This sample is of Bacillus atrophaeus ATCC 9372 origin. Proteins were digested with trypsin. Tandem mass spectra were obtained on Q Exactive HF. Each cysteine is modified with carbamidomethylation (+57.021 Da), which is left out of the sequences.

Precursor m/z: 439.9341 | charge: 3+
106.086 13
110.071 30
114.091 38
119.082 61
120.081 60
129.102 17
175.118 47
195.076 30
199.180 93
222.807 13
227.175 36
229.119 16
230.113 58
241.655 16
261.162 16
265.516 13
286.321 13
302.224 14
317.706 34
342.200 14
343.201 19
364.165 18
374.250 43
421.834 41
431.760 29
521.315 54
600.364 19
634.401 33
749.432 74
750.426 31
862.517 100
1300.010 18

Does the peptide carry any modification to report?
No modifications to list.

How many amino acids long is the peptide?
The peptide is 11 residues long.

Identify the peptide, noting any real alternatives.
TQLILDIFAKR, 0.99

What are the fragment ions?
862.517: y7 | 199.180: internal LI-CO | 749.432: y6 | 120.081: F immonium | 230.113: b2 | 521.315: y4 | 175.118: y1 | 374.250: y3 | 227.175: internal LI | 317.706: y5^2 | 634.401: y5 | 431.760: y7^2 | 600.364: y10-NH3^2 | 343.201: b3 | 229.119: internal LD | 261.162: y4^2 | 342.200: internal ILD

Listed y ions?
y1, y3, y4, y5, y6 and y7.